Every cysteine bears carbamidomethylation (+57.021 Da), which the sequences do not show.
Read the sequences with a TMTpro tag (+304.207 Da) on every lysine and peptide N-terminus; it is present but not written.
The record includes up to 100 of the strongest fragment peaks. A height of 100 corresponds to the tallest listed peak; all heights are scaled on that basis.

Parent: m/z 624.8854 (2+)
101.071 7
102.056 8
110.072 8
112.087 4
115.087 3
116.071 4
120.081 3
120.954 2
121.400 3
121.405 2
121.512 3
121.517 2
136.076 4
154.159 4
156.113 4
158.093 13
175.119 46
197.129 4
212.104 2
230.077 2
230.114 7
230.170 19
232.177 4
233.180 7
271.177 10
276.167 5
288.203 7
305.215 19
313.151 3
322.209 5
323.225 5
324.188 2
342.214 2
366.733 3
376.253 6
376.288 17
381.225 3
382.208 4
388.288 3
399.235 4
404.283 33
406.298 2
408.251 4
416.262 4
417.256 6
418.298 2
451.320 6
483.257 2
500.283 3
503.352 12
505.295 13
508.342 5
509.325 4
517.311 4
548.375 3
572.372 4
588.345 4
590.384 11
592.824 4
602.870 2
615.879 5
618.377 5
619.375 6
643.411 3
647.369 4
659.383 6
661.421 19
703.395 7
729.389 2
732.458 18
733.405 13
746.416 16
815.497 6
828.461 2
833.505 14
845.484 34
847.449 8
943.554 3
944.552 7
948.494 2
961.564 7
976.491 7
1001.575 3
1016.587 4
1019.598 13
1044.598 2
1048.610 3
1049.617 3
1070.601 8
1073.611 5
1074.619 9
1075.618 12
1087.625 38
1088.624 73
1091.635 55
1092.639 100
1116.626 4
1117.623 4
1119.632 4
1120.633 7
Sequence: VVSAATQLR
Est. probability: 99%
Modifications: only the fixed ones
Chemical formula: C48[13C]7H98N14[15N]2O16
Calculated monoisotopic mass: 1247.7522 Da
Error: +3.2 ppm
Intensity explained: 37%
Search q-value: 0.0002
From protein: Reticulon-2 (RTN2, O75298)
Position in protein: 439-447
Precursor neutral mass: 1247.756 Da
Matched peaks: 101.071 (Q immonium); 112.087 (R-NH3 immonium); 158.093 (y1-NH3); 175.119 (y1); 212.104 (int. SAA-H2O); 230.114 (int. SAA); 271.177 (y2-NH3); 288.203 (y2); 305.215 (whole tag); 376.288 (a1); 399.235 (y3-NH3); 404.283 (b1); 416.262 (y3); 500.283 (y4-NH3); 503.352 (b2); 517.311 (y4); 572.372 (b3-H2O); 588.345 (y5); 590.384 (b3); 615.879 (precursor-H2O++); 643.411 (b4-H2O); 659.383 (y6); 661.421 (b4); 729.389 (y7-NH3); 732.458 (b5); 746.416 (y7); 815.497 (b6-H2O); 828.461 (y8-NH3); 833.505 (b6); 845.484 (y8); 943.554 (b7-H2O); 961.564 (b7)

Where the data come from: Conditions of this sample: organism: Homo sapiens; influenza A virus; strain: A549; material: cells; fraction: F13. The sample was digested using trypsin. The method of fragmentation was HCD.